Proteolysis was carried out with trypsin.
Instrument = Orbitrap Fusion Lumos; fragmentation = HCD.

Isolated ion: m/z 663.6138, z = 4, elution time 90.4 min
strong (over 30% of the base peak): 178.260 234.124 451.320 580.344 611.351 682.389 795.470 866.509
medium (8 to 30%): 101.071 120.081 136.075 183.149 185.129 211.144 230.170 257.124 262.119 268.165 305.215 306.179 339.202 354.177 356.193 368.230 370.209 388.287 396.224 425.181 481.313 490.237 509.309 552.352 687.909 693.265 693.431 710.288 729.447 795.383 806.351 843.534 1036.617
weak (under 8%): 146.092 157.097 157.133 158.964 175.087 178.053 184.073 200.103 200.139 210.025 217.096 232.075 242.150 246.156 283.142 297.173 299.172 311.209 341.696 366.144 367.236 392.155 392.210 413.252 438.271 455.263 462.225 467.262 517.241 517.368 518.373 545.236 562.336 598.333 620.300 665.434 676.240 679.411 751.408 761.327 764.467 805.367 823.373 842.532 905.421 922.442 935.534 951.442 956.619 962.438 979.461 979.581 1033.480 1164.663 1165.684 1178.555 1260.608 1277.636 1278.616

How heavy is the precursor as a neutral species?
First m/z − 1.00728, then × 4: 2650.426 Da.

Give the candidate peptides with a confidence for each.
{"NFYGGNGIVGAQVPLGAGIALAC(cam)K(tmtpro)": 0.99}

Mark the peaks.
451.320 y1; 611.351 y2; 306.179 y2^2+; 682.389 y3; 341.696 y3^2+; 795.470 y4; 866.509 y5; 979.581 y6; 1036.617 y7; 1164.663 y9; 687.909 y11^2+; 598.333 y22^4+; 262.119 b2; 425.181 b3; 710.288 b7; 823.373 b8; 922.442 b9; 979.461 b10; 1178.555 b12; 1277.636 b13; 693.265 b7-NH3; 805.367 b8-H2O; 806.351 b8-NH3; 905.421 b9-NH3; 962.438 b10-NH3; 1033.480 b11-NH3; 1260.608 b13-NH3; 234.124 a2; 795.383 a8; 157.097 int(VG); 157.133 int(IA-CO); 183.149 int(PL-CO); 185.129 int(IA); 200.103 int(AQ); 211.144 int(PL); 232.075 int(AC(cam)); 242.150 int(LGA); 257.124 int(GAQ); 268.165 int(PLG); 299.172 int(AQV); 339.202 int(PLGA); 356.193 int(VGAQ); 367.236 int(VPLG); 392.155 int(YGGN); 396.224 int(AQVP); 438.271 int(QVPL); 509.309 int(PLGAGI); 101.071 Imm-Q; 120.081 Imm-F; 136.075 Imm-Y; 305.215 tag ion